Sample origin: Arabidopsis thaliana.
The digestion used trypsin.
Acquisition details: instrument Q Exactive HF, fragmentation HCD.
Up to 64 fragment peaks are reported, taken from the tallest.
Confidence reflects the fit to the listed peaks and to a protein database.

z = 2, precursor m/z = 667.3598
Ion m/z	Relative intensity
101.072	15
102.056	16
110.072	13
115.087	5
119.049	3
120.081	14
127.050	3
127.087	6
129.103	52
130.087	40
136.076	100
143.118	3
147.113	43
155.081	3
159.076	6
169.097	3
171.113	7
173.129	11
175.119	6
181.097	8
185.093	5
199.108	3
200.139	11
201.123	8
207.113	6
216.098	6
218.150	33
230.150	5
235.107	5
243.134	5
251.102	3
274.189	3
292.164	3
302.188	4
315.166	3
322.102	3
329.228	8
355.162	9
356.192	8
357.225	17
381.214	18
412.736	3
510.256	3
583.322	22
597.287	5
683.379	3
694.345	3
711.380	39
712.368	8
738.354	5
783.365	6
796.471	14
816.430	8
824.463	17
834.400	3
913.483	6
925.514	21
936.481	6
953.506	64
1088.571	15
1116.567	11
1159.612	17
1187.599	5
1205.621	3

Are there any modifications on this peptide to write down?
No, none.

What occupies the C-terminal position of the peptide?
Lysine (K).

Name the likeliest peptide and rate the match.
RTVPEQLEYAK (near certain)

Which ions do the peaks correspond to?
147.113 -> y(1); 218.150 -> y(2); 381.214 -> y(3); 510.256 -> y(4); 357.225 -> b(3); 583.322 -> b(5); 292.164 -> b(5)++; 711.380 -> b(6); 356.192 -> b(6)++; 824.463 -> b(7); 412.736 -> b(7)++; 953.506 -> b(8); 1116.567 -> b(9); 1187.599 -> b(10); 129.103 -> y(1)-H2O; 130.087 -> y(1)-NH3; 200.139 -> y(2)-H2O; 201.123 -> y(2)-NH3; 936.481 -> b(8)-NH3; 329.228 -> a(3); 796.471 -> a(7); 925.514 -> a(8); 1088.571 -> a(9); 1159.612 -> a(10); 207.113 -> internal YA-CO; 235.107 -> internal YA; 243.134 -> internal LE; 355.162 -> internal PEQ; 597.287 -> internal PEQLE; 101.072 -> immonium Q; 102.056 -> immonium E; 136.076 -> immonium Y